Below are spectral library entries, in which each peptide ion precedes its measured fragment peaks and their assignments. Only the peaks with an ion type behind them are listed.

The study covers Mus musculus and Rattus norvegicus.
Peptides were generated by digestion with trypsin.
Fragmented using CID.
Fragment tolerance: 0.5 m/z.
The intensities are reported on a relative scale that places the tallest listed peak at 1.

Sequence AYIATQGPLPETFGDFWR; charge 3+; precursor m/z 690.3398
235.09[0.04] <b2+>
348.19[0.05] <b3+>
419.25[0.06] <b4+>
502.23[0.05] <b5-H2O+>
508.21[0.24] <y3+>
520.17[0.05] <b5+>
568.88[0.35] <y9-H2O++>
577.90[1.00] <y9++>
622.18[0.11] <b12++>
630.24[0.08] <b6-H2O+>
634.25[0.03] <y10++>
648.34[0.16] <b6+>
649.28[0.05] <b6+ iso1>
663.37[0.05] <y5-NH3+>
711.59[0.58] <y12++>
775.60[0.22] <y13++>
826.11[0.38] <y14++>
827.34[0.14] <y6+>
828.39[0.07] <y6+ iso1>
861.32[0.10] <y15++>
897.51[0.13] <b9-H2O+>
898.51[0.08] <b9-H2O+ iso1>
915.45[0.25] <b9+>
916.39[0.15] <b9+ iso1>
928.42[0.12] <y7+>
929.39[0.05] <y7+ iso1>
1136.51[0.05] <y9-H2O+>
1154.59[0.12] <y9+>
1155.60[0.08] <y9+ iso1>
1225.64[0.05] <b12-NH3+>
ID confidence: 98%